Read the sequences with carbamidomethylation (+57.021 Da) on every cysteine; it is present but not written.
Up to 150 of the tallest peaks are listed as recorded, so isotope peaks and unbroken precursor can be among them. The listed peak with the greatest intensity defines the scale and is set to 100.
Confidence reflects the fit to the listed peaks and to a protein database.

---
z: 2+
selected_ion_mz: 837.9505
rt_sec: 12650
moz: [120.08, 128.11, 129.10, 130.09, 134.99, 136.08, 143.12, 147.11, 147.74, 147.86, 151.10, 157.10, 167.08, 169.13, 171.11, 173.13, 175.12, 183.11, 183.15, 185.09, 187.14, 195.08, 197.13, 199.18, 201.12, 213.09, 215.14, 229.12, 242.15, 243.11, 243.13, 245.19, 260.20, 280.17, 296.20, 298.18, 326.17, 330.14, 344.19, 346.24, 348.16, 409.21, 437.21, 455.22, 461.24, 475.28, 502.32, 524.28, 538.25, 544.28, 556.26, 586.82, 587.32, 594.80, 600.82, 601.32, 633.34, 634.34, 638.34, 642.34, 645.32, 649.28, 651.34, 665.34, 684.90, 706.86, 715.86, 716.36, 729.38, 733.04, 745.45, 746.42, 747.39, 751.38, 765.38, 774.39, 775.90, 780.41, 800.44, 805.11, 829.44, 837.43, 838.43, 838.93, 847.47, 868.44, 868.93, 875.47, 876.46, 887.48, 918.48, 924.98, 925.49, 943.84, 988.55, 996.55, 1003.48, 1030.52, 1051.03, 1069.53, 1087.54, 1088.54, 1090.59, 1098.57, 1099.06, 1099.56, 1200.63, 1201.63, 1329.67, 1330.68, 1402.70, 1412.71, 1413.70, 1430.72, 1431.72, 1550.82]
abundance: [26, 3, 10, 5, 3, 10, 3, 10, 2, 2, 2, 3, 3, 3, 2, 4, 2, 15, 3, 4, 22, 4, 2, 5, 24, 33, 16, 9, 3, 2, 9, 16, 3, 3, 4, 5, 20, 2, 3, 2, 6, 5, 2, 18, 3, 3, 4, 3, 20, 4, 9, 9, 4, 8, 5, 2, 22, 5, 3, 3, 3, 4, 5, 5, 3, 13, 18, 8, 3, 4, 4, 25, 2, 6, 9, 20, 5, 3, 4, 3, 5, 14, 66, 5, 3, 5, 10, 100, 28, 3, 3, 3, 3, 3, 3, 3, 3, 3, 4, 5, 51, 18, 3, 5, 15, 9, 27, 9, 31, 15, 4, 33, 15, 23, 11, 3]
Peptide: FRTIDIEPDIETLL
Confidence: very high
Mods: none
Calculated monoisotopic mass: 1673.8876 Da
Precursor error: -0.7 ppm
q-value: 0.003
Source protein: Glutathione peroxidase 1 (Gpx1, P11352)
Location: 181-194
Cleavage: one end was not made by the enzyme
Peak identities: Imm-F at 120.08, internal PD-CO at 185.09, internal TI-CO at 187.14, internal TI-H2O at 197.13, internal ID-CO at 201.12, internal PD at 213.09, internal TI at 215.14, internal ID at 229.12, internal IE at 243.13, y2 at 245.19, internal PDI at 326.17, internal IET at 344.19, y3 at 346.24, internal DIEP at 455.22, y4 at 475.28, b9^2 at 544.28, internal PDIET at 556.26, b10^2 at 600.82, b10^2 M+1 at 601.32, b5 at 633.34, b5 M+1 at 634.34, b11^2 at 665.34, b12-H2O^2 at 706.86, b12^2 at 715.86, b12^2 M+1 at 716.36, b6 at 746.42, y7 at 800.44, precursor-NH3^2 at 829.44, a7 at 847.47, b7 at 875.47, b7 M+1 at 876.46, b9-H2O at 1069.53, b9 at 1087.54, b9 M+1 at 1088.54, b10 at 1200.63, b10 M+1 at 1201.63, b11 at 1329.67, b11 M+1 at 1330.68, b12-H2O at 1412.71, b12-H2O M+1 at 1413.70, b12 at 1430.72, b12 M+1 at 1431.72

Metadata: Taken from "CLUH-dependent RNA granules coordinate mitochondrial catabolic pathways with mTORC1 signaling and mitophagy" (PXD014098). Sampled organism(s): Mus musculus. The peptides come from proteins digested with trypsin. MS2 spectra: HCD, acquired on Q Exactive.